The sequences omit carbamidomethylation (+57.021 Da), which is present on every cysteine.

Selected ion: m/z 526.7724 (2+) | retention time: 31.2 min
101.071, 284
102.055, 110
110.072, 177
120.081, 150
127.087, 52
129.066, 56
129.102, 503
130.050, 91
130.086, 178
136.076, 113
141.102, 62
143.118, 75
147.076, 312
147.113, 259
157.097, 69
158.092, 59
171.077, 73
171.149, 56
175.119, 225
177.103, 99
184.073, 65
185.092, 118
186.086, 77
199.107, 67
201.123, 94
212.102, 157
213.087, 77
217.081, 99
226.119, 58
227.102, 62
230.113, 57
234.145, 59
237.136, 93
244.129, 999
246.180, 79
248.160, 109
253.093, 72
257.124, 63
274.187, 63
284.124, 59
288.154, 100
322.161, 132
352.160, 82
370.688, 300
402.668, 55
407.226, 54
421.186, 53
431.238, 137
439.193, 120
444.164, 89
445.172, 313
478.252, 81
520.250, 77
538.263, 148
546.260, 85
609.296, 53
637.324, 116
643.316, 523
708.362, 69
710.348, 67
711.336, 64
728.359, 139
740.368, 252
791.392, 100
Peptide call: VHDSVVATPQ - 99%
PTMs: none
Elemental formula: C45H73N13O16
Monoisotopic mass: 1051.5298 Da
Error: +0.4 ppm
Explained intensity: 33%
Backbone bonds with an ion: 8 of 9
Source protein: Uncharacterized protein (D9Q98_001600, A0A9D4TUM8)
Position in protein: 204-213
Organism: Chlorella vulgaris
Measured neutral mass: 1051.530 Da
Specificity: one end was not made by the enzyme
Fragment annotation: 101.07 = imm(Q), 110.07 = imm(H), 129.07 = y1-H2O, 130.05 = y1-NH3, 147.08 = y1, 226.12 = y2-H2O, 227.10 = y2-NH3, 237.14 = b2, 244.13 = y2, 352.16 = b3, 421.19 = b4-H2O, 439.19 = b4, 520.25 = b5-H2O, 538.26 = b5, 637.32 = b6, 708.36 = b7, 791.39 = b8-H2O

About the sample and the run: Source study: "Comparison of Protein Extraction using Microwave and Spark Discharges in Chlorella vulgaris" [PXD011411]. Organism: Chlorella vulgaris. Sample conditions: material: whole cells; treatment: spark discharge; extract: pellet; time: directly processed. Digestion was done with trypsin. The measurements used Q Exactive as the mass spectrometer and HCD for fragmentation.